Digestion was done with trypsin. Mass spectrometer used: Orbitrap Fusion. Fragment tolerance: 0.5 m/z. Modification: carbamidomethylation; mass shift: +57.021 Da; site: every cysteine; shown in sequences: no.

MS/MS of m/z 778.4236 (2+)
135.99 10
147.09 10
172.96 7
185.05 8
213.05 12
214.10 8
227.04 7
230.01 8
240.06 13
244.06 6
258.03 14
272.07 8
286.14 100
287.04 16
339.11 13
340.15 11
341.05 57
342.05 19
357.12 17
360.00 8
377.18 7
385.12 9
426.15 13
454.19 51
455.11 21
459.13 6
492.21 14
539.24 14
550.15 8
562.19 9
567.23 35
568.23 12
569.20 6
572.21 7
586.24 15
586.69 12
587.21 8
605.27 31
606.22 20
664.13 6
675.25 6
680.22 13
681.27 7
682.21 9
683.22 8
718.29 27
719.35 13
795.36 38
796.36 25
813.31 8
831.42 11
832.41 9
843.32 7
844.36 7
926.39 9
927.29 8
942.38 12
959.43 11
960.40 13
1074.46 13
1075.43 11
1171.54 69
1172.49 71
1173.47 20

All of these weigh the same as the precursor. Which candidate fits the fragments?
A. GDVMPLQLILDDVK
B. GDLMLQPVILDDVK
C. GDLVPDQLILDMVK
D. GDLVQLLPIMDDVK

Option C.

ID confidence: 0.99
Marked peaks: 147.09 = y1; 172.96 = b2; 258.03 = a3; 286.14 = b3; 357.12 = a4; 377.18 = y3; 385.12 = b4; 454.19 = a5; 492.21 = y4; 586.24 = y10^2+; 605.27 = y5; 718.29 = y6; 719.35 = y6 13C; 813.31 = y7-H2O; 831.42 = y7; 959.43 = y8; 1074.46 = y9; 1075.43 = y9 13C; 1171.54 = y10